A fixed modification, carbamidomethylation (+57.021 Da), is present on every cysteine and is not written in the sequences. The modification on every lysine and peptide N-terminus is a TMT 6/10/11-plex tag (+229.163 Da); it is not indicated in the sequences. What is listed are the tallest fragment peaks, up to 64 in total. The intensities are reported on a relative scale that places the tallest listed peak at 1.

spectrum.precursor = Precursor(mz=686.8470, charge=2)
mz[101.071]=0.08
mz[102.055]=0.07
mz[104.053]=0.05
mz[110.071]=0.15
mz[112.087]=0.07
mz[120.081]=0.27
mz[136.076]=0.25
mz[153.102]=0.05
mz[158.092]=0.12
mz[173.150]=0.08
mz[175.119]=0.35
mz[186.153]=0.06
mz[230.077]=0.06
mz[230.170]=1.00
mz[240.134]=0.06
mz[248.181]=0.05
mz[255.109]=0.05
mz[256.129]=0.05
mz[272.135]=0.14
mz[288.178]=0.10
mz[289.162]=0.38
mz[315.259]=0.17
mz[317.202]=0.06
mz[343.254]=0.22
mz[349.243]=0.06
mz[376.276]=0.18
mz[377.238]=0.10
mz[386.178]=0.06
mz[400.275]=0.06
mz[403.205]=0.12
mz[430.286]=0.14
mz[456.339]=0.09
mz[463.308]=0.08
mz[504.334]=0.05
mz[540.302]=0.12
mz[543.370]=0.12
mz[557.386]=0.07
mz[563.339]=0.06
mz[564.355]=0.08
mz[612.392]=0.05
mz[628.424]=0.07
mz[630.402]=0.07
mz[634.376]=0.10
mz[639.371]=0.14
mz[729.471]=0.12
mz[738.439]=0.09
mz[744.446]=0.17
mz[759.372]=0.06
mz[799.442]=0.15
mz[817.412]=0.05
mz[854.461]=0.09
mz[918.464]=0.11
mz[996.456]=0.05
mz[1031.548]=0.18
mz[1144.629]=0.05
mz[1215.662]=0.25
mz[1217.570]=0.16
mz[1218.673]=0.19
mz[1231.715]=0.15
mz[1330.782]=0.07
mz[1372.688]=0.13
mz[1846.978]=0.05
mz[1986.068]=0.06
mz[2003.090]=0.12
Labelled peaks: 175.119 -> y_1 +R, 289.162 -> y_2 +N, 996.456 -> y_8, 377.238 -> b_1 +F, 540.302 -> b_2 +Y, 639.371 -> b_3 +V, 738.439 -> b_4 +V, 158.092 -> y_1-NH3, 272.135 -> y_2-NH3, 386.178 -> y_3-H2O, 349.243 -> a_1, 1372.688 -> precursor, 112.087 -> imm R-NH3, 120.081 -> imm F, 136.076 -> imm Y, 230.170 -> tag ion
Suggested sequence: FYVVACDNR
Estimated probability: 0.99
Elemental formula: C58[13C]4H94N15[15N]O17S
Calculated monoisotopic mass: 1371.6808 Da
Error: -1.0 ppm
Matched intensity: 42%
Backbone bonds with an ion: 6 of 8
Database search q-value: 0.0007
Source protein: Eosinophil cationic protein (RNASE3, P12724)
Protein positions: 133-141
Organism: Homo sapiens
Stretches of unproven order: A5-D7

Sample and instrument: This one is from Homo sapiens. Experimental condition: material: esophageal biopsy; multiplexed: Barrett's esophagus, paired adjacent normal and non-Barrett's control biopsies. The proteins were cleaved with trypsin. The instrument used was Q Exactive HF-X. Where isotope peaks gave a fragment's charge, it was converted to its singly charged m/z.